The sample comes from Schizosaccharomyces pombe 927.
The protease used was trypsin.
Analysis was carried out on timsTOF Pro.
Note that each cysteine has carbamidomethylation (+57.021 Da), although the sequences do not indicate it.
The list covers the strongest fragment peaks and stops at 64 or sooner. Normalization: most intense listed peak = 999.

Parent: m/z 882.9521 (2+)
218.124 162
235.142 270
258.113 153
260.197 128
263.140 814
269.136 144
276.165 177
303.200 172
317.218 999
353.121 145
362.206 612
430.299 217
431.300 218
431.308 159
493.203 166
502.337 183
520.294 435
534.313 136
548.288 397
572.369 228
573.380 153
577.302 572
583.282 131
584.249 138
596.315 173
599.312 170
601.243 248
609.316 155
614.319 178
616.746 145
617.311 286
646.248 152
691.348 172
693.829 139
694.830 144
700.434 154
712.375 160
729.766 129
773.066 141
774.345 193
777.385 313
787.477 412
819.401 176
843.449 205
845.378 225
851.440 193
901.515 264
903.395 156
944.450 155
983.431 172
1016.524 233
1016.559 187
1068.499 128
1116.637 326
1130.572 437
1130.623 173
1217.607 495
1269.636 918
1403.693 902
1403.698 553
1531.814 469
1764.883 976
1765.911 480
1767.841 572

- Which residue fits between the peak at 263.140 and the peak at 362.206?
  A difference of 99.066 is observed; it matches valine (V), residue mass 99.068.

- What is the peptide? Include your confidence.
  1. YVVWSNDNSQAALLGK, 0.98

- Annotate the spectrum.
  y3: 317.218
prec: 1764.883
y13: 1403.693
b2: 263.140
b3: 362.206
y12: 1217.607
y11: 1130.572
a4: 520.294
y8: 787.477
b4: 548.288
b5-H2O: 617.311
a2: 235.142
y9: 901.515
y10: 1016.524
y6: 572.369
y4: 430.299
y12++: 609.316
y7: 700.434
y13-NH3++: 693.829

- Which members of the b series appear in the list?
  b2, b3 and b4.

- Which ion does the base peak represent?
  What appears at m/z 317.218 is y3, namely the last 3 residues (LGK), charge 1+.

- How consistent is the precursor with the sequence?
  Computed m/z 882.9494, giving +3.1 ppm error.

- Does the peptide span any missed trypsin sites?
  No site was missed.